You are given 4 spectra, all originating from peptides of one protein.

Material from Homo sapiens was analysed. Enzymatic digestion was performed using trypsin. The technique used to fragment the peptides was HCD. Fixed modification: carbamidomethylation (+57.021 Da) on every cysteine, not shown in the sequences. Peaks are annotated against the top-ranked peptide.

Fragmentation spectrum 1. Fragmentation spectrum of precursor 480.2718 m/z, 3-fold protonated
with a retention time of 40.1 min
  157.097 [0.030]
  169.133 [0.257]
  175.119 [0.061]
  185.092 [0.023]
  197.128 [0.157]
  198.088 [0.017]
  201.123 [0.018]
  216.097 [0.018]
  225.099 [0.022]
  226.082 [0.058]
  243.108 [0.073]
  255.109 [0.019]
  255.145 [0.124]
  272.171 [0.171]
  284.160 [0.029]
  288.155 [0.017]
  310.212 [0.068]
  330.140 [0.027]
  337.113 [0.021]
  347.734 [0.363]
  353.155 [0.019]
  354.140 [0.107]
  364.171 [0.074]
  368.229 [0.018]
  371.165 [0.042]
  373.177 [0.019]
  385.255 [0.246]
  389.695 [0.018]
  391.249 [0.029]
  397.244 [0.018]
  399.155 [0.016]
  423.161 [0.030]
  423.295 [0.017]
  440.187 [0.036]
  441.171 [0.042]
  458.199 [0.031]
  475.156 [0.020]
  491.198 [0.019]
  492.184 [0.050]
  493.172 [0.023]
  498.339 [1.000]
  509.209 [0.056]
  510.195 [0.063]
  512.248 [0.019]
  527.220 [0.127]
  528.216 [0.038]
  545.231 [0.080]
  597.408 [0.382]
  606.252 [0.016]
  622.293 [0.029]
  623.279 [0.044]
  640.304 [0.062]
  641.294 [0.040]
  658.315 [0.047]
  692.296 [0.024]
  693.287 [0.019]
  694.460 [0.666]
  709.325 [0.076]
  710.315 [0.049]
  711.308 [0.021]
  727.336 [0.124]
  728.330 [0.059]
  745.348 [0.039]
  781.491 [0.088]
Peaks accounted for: {"y1": 175.119, "y2": 272.171, "y3": 385.255, "y4": 498.339, "y5": 597.408, "y6": 694.460, "y6^2": 347.734, "y7": 781.491, "y7^2": 391.249, "b2": 243.108, "b3": 371.165, "b4": 458.199, "b5": 545.231, "b6": 658.315, "b7": 745.348, "y2-NH3": 255.145, "y3-NH3": 368.229, "b2-H2O": 225.099, "b2-NH3": 226.082, "b3-H2O": 353.155, "b3-NH3": 354.140, "b4-H2O": 440.187, "b4-NH3": 441.171, "b5-H2O": 527.220, "b6-H2O": 640.304, "b6-NH3": 641.294, "b7-H2O": 727.336, "int. SP-CO": 157.097, "int. PV-CO": 169.133, "int. SP": 185.092, "int. PV": 197.128, "int. QS-H2O": 198.088, "int. SL": 201.123, "int. QS": 216.097, "int. SPV": 284.160, "int. SSL": 288.155, "int. PVL": 310.212, "int. NQS": 330.140, "int. LSPV": 397.244, "int. PVLL": 423.295}
Candidate: QNQSSLSPVLLPR
Conf.: 0.99

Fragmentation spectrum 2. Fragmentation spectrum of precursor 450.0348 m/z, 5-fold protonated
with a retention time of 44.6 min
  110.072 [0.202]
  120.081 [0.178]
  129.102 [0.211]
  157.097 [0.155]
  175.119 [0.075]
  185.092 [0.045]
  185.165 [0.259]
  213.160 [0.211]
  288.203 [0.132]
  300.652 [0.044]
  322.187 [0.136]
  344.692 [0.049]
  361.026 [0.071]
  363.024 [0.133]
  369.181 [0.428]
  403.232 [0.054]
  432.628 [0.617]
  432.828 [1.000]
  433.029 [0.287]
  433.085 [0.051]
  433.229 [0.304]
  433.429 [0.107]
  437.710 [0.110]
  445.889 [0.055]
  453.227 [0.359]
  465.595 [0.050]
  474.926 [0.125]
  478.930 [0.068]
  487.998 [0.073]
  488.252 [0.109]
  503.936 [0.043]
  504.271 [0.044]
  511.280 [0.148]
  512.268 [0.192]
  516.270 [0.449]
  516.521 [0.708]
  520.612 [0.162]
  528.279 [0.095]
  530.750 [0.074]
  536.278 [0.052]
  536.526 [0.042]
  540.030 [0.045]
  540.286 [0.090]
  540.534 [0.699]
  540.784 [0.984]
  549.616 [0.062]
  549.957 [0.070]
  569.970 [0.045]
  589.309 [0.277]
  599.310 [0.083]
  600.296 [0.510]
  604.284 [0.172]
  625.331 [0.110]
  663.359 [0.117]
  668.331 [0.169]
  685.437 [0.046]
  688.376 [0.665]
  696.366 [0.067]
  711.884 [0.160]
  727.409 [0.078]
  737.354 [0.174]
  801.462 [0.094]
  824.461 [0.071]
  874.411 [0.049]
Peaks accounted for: {"y1": 175.119, "y2": 322.187, "y3": 453.227, "y4": 600.296, "y4^2": 300.652, "y5": 737.354, "y5^2": 369.181, "y6": 874.411, "y6^2": 437.710, "y7^2": 530.750, "y8^2": 604.284, "y9^2": 668.331, "y9^3": 445.889, "y11^3": 512.268, "y16^5": 432.628, "b2": 185.092, "b12^3": 503.936, "a2": 157.097, "int. LREE": 528.279, "int. KFWH": 599.310, "int. PLREE": 625.331, "int. PLREEA": 696.366, "H immonium": 110.072, "F immonium": 120.081, "y16^5 13C": 432.828, "y16^5 13C2": 433.029, "y16^5 13C3": 433.229, "b12^3 13C": 504.271}
Candidate: SPLREEAKKFWHHFMFR
Conf.: 0.99

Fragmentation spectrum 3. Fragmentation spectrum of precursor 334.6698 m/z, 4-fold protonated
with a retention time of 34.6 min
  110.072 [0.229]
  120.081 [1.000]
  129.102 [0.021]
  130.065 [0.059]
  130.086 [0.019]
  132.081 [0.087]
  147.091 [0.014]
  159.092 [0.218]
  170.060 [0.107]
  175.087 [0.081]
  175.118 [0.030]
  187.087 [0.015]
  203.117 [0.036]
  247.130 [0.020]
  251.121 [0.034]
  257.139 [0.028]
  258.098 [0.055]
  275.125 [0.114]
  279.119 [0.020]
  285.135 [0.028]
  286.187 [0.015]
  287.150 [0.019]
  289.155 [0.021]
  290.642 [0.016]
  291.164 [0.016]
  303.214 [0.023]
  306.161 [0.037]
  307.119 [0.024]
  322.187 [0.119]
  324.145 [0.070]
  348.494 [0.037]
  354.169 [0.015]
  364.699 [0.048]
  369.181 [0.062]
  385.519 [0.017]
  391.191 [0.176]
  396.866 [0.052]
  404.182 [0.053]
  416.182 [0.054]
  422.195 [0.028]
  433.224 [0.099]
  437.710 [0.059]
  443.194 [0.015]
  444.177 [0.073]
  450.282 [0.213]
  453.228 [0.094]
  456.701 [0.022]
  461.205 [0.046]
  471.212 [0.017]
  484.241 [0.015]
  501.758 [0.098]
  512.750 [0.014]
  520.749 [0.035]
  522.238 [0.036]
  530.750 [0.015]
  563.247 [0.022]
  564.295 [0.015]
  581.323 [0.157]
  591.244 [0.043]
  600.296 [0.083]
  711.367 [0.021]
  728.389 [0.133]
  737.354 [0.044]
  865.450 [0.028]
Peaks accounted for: {"y2": 303.214, "y3": 450.282, "y4": 581.323, "y4^2": 291.164, "y5": 728.389, "y5^2": 364.699, "y6": 865.450, "y6^2": 433.224, "y6^3": 289.155, "y7^2": 501.758, "y8^3": 396.866, "b3": 471.212, "y1-H2O": 129.102, "y1-NH3": 130.086, "y2-NH3": 286.187, "y4-NH3": 564.295, "y5-NH3": 711.367, "a2": 306.161, "int. HH-CO": 247.130, "int. HF-CO": 257.139, "int. HH": 275.125, "int. HF": 285.135, "int. WH": 324.145, "int. HHF": 422.195, "int. WHH": 461.205, "int. HFMF": 563.247, "H immonium": 110.072, "F immonium": 120.081, "W immonium": 159.092}
Candidate: FWHHFMFRK
Conf.: 0.99

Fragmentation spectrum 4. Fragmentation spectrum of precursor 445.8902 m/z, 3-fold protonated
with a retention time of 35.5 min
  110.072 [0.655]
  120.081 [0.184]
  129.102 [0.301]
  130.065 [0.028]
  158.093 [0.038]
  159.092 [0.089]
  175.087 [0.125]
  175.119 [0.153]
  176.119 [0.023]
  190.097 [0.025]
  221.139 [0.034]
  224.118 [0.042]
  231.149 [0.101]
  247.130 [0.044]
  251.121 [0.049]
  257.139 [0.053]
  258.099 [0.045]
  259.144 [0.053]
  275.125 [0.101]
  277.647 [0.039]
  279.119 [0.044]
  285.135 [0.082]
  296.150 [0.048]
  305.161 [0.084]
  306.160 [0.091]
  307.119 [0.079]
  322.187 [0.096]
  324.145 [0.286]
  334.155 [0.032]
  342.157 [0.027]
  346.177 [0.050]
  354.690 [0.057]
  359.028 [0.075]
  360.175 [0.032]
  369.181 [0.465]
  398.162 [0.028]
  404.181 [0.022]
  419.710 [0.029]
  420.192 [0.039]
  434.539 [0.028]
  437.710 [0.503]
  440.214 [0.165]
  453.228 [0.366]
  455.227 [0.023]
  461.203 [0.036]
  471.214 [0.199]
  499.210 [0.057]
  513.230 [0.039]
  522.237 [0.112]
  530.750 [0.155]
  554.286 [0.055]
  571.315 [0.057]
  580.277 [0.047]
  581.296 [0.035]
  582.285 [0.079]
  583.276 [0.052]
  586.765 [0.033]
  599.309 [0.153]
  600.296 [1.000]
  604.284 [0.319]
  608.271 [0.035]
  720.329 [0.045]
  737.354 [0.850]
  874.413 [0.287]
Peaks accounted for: {"y1": 175.119, "y2": 322.187, "y3": 453.228, "y4": 600.296, "y5": 737.354, "y5^2": 369.181, "y6": 874.413, "y6^2": 437.710, "y7^2": 530.750, "y8^2": 604.284, "b4": 599.309, "y1-NH3": 158.093, "y2-NH3": 305.161, "y5-NH3": 720.329, "y7-NH3^2": 522.237, "b2-NH3": 259.144, "b4-H2O": 581.296, "b4-NH3": 582.285, "b5-NH3^2": 360.175, "a4": 571.315, "p-NH3^3": 440.214, "int. HH-CO": 247.130, "int. HF-CO": 257.139, "int. HH": 275.125, "int. HF": 285.135, "int. WH-CO": 296.150, "int. FW-CO": 306.160, "int. WH": 324.145, "int. FW": 334.155, "int. WHH": 461.203, "int. FWH": 471.214, "int. FWHH": 608.271, "H immonium": 110.072, "F immonium": 120.081, "W immonium": 159.092}
Candidate: KFWHHFMFR
Conf.: 0.99

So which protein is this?
Cerberus (CER1, O95813).

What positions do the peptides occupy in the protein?
QNQSSLSPVLLPR (25-37), SPLREEAKKFWHHFMFR (124-140), KFWHHFMFR (132-140), FWHHFMFRK (133-141).

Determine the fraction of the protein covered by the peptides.
31 of its 267 residues (12%).